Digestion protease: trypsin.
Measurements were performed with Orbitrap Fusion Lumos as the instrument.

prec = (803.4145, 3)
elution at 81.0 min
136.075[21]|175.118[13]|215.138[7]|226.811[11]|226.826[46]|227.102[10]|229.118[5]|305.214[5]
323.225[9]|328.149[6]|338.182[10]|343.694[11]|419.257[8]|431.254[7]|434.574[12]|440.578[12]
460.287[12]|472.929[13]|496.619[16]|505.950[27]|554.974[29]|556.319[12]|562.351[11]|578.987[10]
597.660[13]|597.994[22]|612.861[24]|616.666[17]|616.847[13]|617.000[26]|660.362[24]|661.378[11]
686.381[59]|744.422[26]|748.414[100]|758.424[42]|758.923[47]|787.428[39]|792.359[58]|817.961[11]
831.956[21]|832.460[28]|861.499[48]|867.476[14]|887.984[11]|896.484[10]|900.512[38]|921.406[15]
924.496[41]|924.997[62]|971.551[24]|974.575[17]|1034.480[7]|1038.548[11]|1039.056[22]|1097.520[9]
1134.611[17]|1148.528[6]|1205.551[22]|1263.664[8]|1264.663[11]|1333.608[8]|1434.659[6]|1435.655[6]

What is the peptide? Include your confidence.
{"(tmtpro)-GSLADILTQGNLQ(deam)PNNEYR": "98%"}

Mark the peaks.
Y immonium: 136.075
y1: 175.118
intact tag: 305.214
y2: 338.182
b2-H2O: 431.254
b3: 562.351
b5: 748.414
y6: 792.359
b6: 861.499
y7: 921.406
b7: 974.575
y8: 1034.480
y9: 1148.528
y10: 1205.551
y11: 1333.608
y12: 1434.659
y12 M+1: 1435.655

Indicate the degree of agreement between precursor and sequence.
Referenced to the computed m/z of 803.4174, the error is -3.6 ppm.